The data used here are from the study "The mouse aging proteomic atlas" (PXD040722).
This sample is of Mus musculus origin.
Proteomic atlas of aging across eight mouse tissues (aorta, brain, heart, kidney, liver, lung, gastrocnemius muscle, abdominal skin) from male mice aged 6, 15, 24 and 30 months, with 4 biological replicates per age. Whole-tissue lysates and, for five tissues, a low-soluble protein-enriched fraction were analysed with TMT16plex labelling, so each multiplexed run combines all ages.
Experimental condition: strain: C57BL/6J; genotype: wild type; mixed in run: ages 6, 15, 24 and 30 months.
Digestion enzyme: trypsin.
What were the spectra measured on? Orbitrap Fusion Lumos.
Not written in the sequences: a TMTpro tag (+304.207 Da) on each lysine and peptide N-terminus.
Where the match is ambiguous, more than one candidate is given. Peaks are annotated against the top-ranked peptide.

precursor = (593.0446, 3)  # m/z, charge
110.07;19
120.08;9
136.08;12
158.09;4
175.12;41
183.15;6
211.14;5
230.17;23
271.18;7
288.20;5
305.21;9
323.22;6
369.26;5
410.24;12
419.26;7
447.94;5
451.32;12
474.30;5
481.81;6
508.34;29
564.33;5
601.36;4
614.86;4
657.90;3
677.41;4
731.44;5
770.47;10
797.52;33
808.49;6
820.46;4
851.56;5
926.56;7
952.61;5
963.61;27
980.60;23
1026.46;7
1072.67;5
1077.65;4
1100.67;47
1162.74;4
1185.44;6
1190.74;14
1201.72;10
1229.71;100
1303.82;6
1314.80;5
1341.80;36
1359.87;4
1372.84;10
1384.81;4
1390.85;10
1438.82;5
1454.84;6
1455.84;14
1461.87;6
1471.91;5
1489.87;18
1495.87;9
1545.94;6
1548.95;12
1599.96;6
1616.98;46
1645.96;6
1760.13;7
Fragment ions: [(175.12, "y1 +R"), (288.20, "y2 +L"), (474.30, "y4 +SV"), (797.52, "y7 +PIL"), (926.56, "y8 +E"), (419.26, "b1 +N"), (851.56, "b2 +K"), (980.60, "b3 +E"), (1077.65, "b4 +P"), (1190.74, "b5 +I"), (1303.82, "b6 +L"), (1390.85, "b7 +S"), (158.09, "y1-NH3"), (271.18, "y2-NH3"), (369.26, "y3-H2O"), (1372.84, "b7-H2O"), (1471.91, "b8-H2O"), (952.61, "a3"), (1162.74, "a5"), (305.21, "whole tag")]
Assignment: NKEPILSVLR (very strong)
Modified residues: only the fixed ones
Molecular formula: C68[13C]14H143N17[15N]4O21
Calculated mass: 1776.1118 Da
Error: +0.1 ppm
Cleavages seen: 9 of 9
Species: Mus musculus